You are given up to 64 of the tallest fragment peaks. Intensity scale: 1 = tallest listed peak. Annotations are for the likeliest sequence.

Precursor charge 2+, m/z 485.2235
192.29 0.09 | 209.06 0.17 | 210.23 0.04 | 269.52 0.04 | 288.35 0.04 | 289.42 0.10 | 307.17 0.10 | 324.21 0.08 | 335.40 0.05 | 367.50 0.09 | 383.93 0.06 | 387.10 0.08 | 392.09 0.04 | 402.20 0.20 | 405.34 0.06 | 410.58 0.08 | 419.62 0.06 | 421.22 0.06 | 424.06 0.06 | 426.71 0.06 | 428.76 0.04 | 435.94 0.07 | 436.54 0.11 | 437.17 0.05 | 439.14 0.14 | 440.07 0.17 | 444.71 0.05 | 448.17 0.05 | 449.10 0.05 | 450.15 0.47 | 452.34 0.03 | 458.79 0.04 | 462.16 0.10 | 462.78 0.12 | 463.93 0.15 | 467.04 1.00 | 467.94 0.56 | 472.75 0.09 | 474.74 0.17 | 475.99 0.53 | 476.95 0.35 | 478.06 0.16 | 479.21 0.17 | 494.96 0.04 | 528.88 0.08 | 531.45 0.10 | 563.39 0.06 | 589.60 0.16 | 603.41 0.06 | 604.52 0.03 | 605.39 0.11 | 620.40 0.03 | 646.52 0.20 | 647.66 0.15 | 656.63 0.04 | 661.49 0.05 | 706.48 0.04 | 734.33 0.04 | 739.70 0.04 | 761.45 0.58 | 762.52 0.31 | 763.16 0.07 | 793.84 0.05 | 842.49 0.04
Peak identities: 209.06 is b2, 289.42 is y2, 324.21 is b3, 421.22 is b4-H2O, 439.14 is b4, 450.15 is y7^2, 475.99 is precursor-H2O^2, 531.45 is y4, 646.52 is y5, 761.45 is y6, 762.52 is y6 isotope
Top candidate: AHDDIENR, 95%
Calculated monoisotopic mass: 968.4312 Da
Intensity explained: 32%
Backbone bonds with an ion: 5 of 7
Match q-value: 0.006
Precursor neutral mass: 968.432 Da

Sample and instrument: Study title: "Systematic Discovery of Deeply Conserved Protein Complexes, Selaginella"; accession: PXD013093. Sample from Selaginella moellendorffii. Sample conditions: run type: fraction series; material: green tissue; extract: native protein extract, size exclusion chromatography; fraction: SEC fraction 26. The proteins had been digested by trypsin. MS/MS acquired on Orbitrap Fusion Lumos. MS2 resolution: low (0.5 m/z tolerance).